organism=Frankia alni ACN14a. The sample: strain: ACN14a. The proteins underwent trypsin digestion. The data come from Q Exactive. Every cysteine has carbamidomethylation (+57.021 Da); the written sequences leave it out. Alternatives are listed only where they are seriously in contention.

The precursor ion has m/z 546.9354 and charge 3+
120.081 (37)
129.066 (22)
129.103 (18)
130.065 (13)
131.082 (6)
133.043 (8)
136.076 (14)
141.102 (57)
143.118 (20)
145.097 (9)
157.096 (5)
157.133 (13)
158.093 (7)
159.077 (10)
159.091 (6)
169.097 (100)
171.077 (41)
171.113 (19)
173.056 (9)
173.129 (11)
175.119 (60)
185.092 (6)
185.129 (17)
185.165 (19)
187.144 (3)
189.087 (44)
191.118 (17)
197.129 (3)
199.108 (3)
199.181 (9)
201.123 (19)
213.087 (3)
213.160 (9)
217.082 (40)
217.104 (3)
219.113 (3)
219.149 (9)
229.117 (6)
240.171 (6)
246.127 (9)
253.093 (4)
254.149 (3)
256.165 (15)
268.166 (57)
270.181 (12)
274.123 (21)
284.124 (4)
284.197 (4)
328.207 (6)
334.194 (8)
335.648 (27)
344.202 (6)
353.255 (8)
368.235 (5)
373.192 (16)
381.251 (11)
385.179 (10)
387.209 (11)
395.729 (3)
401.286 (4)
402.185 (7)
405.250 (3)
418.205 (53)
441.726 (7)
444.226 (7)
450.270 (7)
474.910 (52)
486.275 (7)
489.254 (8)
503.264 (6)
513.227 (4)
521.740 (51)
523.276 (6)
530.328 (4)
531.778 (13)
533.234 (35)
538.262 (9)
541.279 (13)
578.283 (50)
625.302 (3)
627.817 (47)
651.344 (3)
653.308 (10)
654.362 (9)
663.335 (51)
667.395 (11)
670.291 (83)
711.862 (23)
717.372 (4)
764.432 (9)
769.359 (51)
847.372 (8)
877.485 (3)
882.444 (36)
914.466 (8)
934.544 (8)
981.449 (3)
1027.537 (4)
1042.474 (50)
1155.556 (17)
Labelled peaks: 175.119 y1 +R | 418.205 y4 +GAD | 533.234 y5 +D | 670.291 y6 +H | 335.648 y6²⁺ | 769.359 y7 +V | 882.444 y8 +L | 441.726 y8²⁺ | 1042.474 y9 +C | 521.740 y9²⁺ | 1155.556 y10 +I | 578.283 y10²⁺ | 627.817 y11²⁺ +V | 663.335 y12²⁺ +A | 711.862 y13²⁺ +P | 474.910 y13³⁺ | 217.082 b2 +TD | 158.093 y1-NH3 | 513.227 y9-NH3²⁺ | 189.087 a2 | 129.066 int. GA | 141.102 int. PA-CO | 143.118 int. AV-CO | 169.097 int. PA | 171.113 int. AV | 173.056 int. DG | 185.092 int. DP-CO | 185.165 int. VI-CO | 213.087 int. DP | 213.160 int. VI | 246.127 int. IC-CO | 253.093 int. HD | 268.166 int. PAV | 274.123 int. IC | 284.124 int. DPA | 284.197 int. AVI | 373.192 int. VIC | 381.251 int. PAVI | 387.209 int. ICL | 444.226 int. AVIC | 486.275 int. VICL | 541.279 int. PAVIC | 654.362 int. PAVICL | 133.043 imm. C(cam)
Candidate: TDPAVICLVHDGADR (prob. 99%)
Modified residues: only the fixed ones
Matched intensity: 71%
Backbone bonds with an ion: 11 of 14
From protein: NAD(+) diphosphatase (FRAAL0398, Q0RTM5)
Protein positions: 194-208